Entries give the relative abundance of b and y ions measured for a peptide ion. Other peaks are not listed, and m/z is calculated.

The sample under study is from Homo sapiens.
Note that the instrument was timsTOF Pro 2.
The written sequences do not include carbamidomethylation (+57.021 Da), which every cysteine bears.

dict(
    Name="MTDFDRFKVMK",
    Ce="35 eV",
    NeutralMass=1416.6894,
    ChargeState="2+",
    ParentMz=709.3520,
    mzs=[278.153, 377.222, 808.486, 495.191, 505.317, 1140.551, 610.218, 766.319, 923.513, 1185.609, 1271.591, 913.387, 1070.582, 1286.656, 348.122, 1041.482],
    intensities=[100, 95, 59, 53, 53, 51, 42, 41, 39, 37, 33, 29, 29, 14, 13, 13],
    annotation=["y2", "y3", "y6", "b4", "y4", "b9", "b5", "b6", "y7", "y9", "b10", "b7", "y8", "y10", "b3", "b8"]
)

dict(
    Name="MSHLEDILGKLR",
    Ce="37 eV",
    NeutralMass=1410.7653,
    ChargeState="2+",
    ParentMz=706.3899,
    mzs=[1056.641, 943.557, 814.515, 473.319, 826.376, 699.488, 598.265, 1193.700, 586.404, 996.482, 939.460, 1280.732, 356.139, 469.223, 1124.577, 713.292],
    intensities=[100, 85, 82, 54, 51, 48, 42, 39, 36, 34, 32, 32, 31, 19, 17, 8],
    annotation=["y9", "y8", "y7", "y4", "b7", "y6", "b5", "y10", "y5", "b9", "b8", "y11", "b3", "b4", "b10", "b6"]
)

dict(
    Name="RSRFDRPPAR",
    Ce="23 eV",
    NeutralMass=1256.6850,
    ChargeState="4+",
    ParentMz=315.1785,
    mzs=[429.733, 331.672, 246.156, 440.262, 244.140, 274.159, 343.209, 200.624],
    intensities=[100, 74, 66, 66, 43, 41, 41, 11],
    annotation=["y7++", "b5++", "y2", "y4", "b2", "b4++", "y3", "b3++"]
)

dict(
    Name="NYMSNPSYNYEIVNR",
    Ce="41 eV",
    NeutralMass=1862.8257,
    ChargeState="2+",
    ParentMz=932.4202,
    mzs=[278.114, 501.314, 409.154, 907.463, 630.357, 1254.611, 388.230, 610.229, 289.162, 707.282, 1157.559, 1070.526, 496.186, 793.420],
    intensities=[100, 94, 62, 62, 60, 56, 49, 43, 30, 30, 30, 24, 23, 15],
    annotation=["b2", "y4", "b3", "y7", "y5", "y10", "y3", "b5", "y2", "b6", "y9", "y8", "b4", "y6"]
)

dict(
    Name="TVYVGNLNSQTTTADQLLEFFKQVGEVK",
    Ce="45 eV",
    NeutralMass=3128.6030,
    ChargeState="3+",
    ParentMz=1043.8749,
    mzs=[1027.544, 246.181, 634.320, 1135.089, 1076.537, 1334.185, 364.187, 463.255, 1465.251, 432.245, 1192.111, 1305.674, 747.404, 1091.573, 1323.731, 934.536, 1383.719, 531.314, 659.372, 926.496, 1679.900],
    intensities=[100, 92, 92, 92, 90, 88, 85, 85, 81, 76, 68, 49, 46, 46, 46, 36, 34, 20, 17, 17, 17],
    annotation=["y18++", "y2", "b6", "y20++", "b10", "y24++", "b3", "b4", "y26++", "y4", "y21++", "y23++", "b7", "y19++", "y11", "y8", "y25++", "y5", "y6", "y16++", "y14"]
)

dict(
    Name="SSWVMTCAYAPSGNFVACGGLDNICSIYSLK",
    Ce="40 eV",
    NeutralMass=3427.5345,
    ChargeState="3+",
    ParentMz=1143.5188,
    mzs=[510.292, 347.229, 663.342, 1136.541, 1157.475, 1212.593, 1172.059, 260.197, 710.408, 1599.750, 591.260, 1253.591, 460.219, 1485.169, 720.364, 983.523, 923.375, 958.966, 361.151, 1088.014, 835.897, 1086.438, 1419.648, 623.376, 1097.566, 1289.109, 800.379, 1659.693, 1369.125, 852.338, 1044.498, 692.307, 1439.720, 1670.788, 870.439, 1254.528, 1325.677],
    intensities=[100, 94, 79, 79, 66, 61, 60, 57, 52, 46, 45, 44, 41, 41, 36, 30, 29, 27, 26, 26, 24, 24, 24, 23, 23, 22, 21, 21, 20, 13, 13, 12, 12, 12, 10, 10, 10],
    annotation=["y4", "y3", "y11++", "y21++", "b10", "y10", "y22++", "y2", "y6", "y14", "b5", "y23++", "b4", "y27++", "y13++", "y8", "b8", "y17++", "b3", "y20++", "y15++", "b9", "y26++", "y5", "y9", "y24++", "y14++", "b15", "y25++", "b7", "y19++", "b6", "y13", "y15", "y7", "b11", "y11"]
)

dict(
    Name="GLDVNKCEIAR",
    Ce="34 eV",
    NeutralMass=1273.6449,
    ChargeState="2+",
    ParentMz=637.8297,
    mzs=[488.283, 648.313, 286.140, 890.451, 499.251, 1104.547, 359.240, 385.208, 1100.541, 989.520, 776.408, 787.377],
    intensities=[100, 94, 83, 75, 58, 45, 42, 33, 19, 17, 16, 14],
    annotation=["y4", "y5", "b3", "y7", "b5", "y9", "y3", "b4", "b10", "y8", "y6", "b7"]
)

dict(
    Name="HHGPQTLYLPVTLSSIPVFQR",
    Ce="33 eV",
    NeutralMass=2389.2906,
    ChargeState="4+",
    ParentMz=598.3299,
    mzs=[646.367, 846.483, 467.730, 1047.537, 933.515, 549.314, 450.246, 1246.715, 622.333, 658.306, 524.272, 729.399, 323.687, 771.390, 934.453, 759.451, 572.799, 672.857, 1147.647, 329.656, 557.258, 386.198, 1243.658, 275.125, 1046.599],
    intensities=[100, 50, 44, 36, 32, 30, 27, 27, 27, 27, 25, 25, 24, 22, 17, 17, 14, 13, 12, 12, 11, 5, 5, 5, 5],
    annotation=["y5", "y7", "b8++", "b9", "y8", "y4", "y3", "y11", "b11++", "b6", "b9++", "b13++", "y5++", "b7", "b8", "y6", "b10++", "b12++", "y10", "b6++", "b5", "b7++", "b11", "b2", "y9"]
)

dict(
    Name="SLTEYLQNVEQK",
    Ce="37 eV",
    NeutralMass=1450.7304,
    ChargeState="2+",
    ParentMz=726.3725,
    mzs=[745.384, 617.325, 858.468, 503.282, 1021.531, 1177.573, 431.214, 594.277, 707.361, 404.214, 1251.622, 302.171, 949.463, 1150.574, 275.171, 1048.531],
    intensities=[100, 85, 61, 59, 58, 57, 55, 45, 45, 35, 34, 28, 28, 28, 26, 11],
    annotation=["y6", "y5", "y7", "y4", "y8", "b10", "b4", "b5", "b6", "y3", "y10", "b3", "b8", "y9", "y2", "b9"]
)

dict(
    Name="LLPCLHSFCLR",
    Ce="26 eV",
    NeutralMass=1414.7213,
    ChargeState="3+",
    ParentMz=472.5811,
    mzs=[410.200, 546.758, 595.284, 682.334, 932.477, 1092.508, 466.742, 288.203, 227.175, 819.393, 595.302, 448.234, 821.434],
    intensities=[100, 97, 97, 83, 77, 62, 44, 42, 34, 34, 33, 22, 16],
    annotation=["y6++", "y8++", "y9++", "y5", "y7", "y8", "y7++", "y2", "b2", "y6", "y4", "y3", "b7"]
)

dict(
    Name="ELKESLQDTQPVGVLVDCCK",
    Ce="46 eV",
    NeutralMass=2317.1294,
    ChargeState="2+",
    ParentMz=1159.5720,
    mzs=[943.473, 467.174, 794.354, 950.443, 1172.579, 1146.565, 681.269, 500.271, 1375.671, 828.446],
    intensities=[100, 87, 87, 83, 69, 62, 56, 50, 21, 19],
    annotation=["b8", "y3", "y6", "y8", "b10", "y10", "y5", "b4", "y12", "b7"]
)